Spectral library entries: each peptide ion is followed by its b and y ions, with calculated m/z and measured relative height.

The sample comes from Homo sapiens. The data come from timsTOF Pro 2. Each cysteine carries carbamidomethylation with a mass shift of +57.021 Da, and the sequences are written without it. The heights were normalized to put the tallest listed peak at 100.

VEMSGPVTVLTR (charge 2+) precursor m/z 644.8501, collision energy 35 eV
229.118 27 b2
360.159 39 b3
389.251 60 y3
447.191 22 b4
488.319 63 y4
589.367 33 y5
688.435 12 y6
785.488 100 y7
842.509 53 y8
929.541 33 y9
1060.582 14 y10
1189.625 5 y11

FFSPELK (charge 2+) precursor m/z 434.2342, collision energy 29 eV
260.197 67 y2
295.144 48 b2
382.176 61 b3
389.239 31 y3
486.292 55 y4
573.324 100 y5
608.271 48 b5
720.393 65 y6

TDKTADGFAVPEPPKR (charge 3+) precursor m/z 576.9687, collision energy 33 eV
303.214 35 y2
362.211 61 y6++
400.267 45 y3
411.745 48 y7++
418.693 63 b8++
446.225 29 b4
497.319 93 y4
517.262 33 b5
549.309 44 y10++
626.362 19 y5
632.289 31 b6
642.341 35 y12++
689.310 71 b7
723.415 100 y6
814.426 37 y15++
822.483 17 y7
836.378 41 b8
907.416 38 b9
1006.484 29 b10

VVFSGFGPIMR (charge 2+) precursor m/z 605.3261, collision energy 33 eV
433.245 55 b4
490.266 32 b5
573.318 65 y5
720.386 41 y6
777.408 100 y7
864.440 35 y8
1011.508 39 y9

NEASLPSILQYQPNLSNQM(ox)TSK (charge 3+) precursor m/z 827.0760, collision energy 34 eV
315.130 100 b3
402.162 89 b4
482.228 80 y4
515.246 75 b5
568.274 17 y10++
612.299 49 b6
699.331 58 b7
713.835 87 y12++
724.329 47 y6
811.361 58 y7
834.406 77 y14++
925.499 40 b9
982.991 30 y17++
1053.557 79 b10
1118.568 48 y20++
1135.541 43 y10
1216.621 46 b11
1426.663 44 y12

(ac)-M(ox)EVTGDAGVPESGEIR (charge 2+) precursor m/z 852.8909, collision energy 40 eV
319.096 59 b2
418.164 44 b3
474.267 43 y4
519.212 37 b4
561.299 43 y5
576.233 29 b5
691.260 33 b6
762.297 16 b7
787.394 100 y7
819.319 52 b8
886.463 27 y8
918.387 34 b9
943.484 36 y9
1014.521 19 y10
1129.548 26 y11
1186.570 35 y12
1287.618 3 y13

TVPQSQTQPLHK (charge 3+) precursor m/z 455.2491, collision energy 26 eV
494.309 100 y4
533.786 57 y9++
582.312 88 y10++
622.367 19 y5
723.415 28 y6
851.473 44 y7
938.505 30 y8

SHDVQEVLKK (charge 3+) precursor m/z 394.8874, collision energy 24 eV
225.098 54 b2
275.208 29 y2
340.125 30 b3
348.651 33 b6++
388.292 29 y3
439.194 100 b4
487.360 32 y4
567.252 24 b5
616.403 41 y5
696.295 51 b6
744.461 26 y6
795.363 22 b7

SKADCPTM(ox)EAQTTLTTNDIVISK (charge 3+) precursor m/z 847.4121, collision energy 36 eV
347.229 33 y3
402.198 100 b4
446.297 26 y4
495.777 40 y9++
518.707 59 b9++
554.226 35 b10++
559.381 36 y5
562.229 28 b5
602.843 32 y11++
618.255 46 b11++
653.367 51 y12++
668.779 83 b12++
674.408 23 y6
717.396 41 y13++
719.303 28 b13++
760.329 23 b7
775.845 83 b14++
788.451 10 y7
817.436 51 y15++
826.369 26 b15++
876.893 30 b16++
889.499 70 y8
907.365 31 b8
990.004 13 y18++
990.547 36 y9
991.427 32 b18++
1036.407 22 b9
1047.970 37 b19++
1103.631 34 y10
1107.445 21 b10
1154.046 18 b21++
1204.678 18 y11
1235.503 10 b11
1305.726 35 y12

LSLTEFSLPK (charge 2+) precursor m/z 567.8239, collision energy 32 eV
244.166 68 y2
444.282 25 y4
591.350 85 y5
691.366 38 b6
720.393 41 y6
821.440 100 y7
934.524 27 y8
1021.556 21 y9